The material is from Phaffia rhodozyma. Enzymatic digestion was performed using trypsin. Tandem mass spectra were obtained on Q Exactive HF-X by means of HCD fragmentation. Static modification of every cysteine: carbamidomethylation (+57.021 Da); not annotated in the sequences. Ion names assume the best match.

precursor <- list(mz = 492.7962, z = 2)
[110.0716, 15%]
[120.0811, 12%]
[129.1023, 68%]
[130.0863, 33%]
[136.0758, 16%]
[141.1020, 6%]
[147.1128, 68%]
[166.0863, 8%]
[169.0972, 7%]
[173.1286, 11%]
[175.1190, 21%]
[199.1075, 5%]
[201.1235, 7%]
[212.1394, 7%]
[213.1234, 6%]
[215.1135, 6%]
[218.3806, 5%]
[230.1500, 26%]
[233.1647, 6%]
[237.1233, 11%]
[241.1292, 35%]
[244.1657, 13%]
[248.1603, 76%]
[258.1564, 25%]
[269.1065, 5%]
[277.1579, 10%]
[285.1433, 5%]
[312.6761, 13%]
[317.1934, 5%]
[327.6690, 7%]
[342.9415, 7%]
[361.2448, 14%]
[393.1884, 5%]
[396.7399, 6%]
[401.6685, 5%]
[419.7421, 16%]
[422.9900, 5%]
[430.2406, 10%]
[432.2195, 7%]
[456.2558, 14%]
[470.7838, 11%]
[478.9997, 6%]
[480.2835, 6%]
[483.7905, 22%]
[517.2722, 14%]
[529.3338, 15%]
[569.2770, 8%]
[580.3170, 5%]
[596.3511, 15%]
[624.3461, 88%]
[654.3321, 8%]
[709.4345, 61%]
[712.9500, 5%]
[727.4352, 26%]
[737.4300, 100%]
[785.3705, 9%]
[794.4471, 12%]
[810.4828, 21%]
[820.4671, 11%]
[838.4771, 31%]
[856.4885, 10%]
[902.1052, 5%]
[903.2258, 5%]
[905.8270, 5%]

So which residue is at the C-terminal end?
K, that is, lysine.

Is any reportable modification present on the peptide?
Modifications to report: none.

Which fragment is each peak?
147.1128 -> y1 +K | 248.1603 -> y2 +T | 361.2448 -> y3 +L | 529.3338 -> y5 +PA | 727.4352 -> y7 +PT | 258.1564 -> b2 +TR | 456.2558 -> b4 +PT | 277.1579 -> b5²⁺ +P | 624.3461 -> b6 +A | 312.6761 -> b6²⁺ | 737.4300 -> b7 +L | 838.4771 -> b8 +T | 419.7421 -> b8²⁺ | 129.1023 -> y1-H2O | 130.0863 -> y1-NH3 | 230.1500 -> y2-H2O | 241.1292 -> b2-NH3 | 820.4671 -> b8-H2O | 596.3511 -> a6 | 709.4345 -> a7 | 810.4828 -> a8 | 483.7905 -> parent-H2O²⁺ | 141.1020 -> internal-PA-CO | 169.0972 -> internal-PA | 199.1075 -> internal-PT | 480.2835 -> internal-PTPAL

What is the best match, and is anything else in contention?
TRPTPALTK (high, 99%)

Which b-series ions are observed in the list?
b2, b4, b5, b6, b7 and b8.

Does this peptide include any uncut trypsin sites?
The peptide contains none.

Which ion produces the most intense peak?
That peak, m/z 737.4300, is b7: the first 7 residues (TRPTPAL), charge 1+.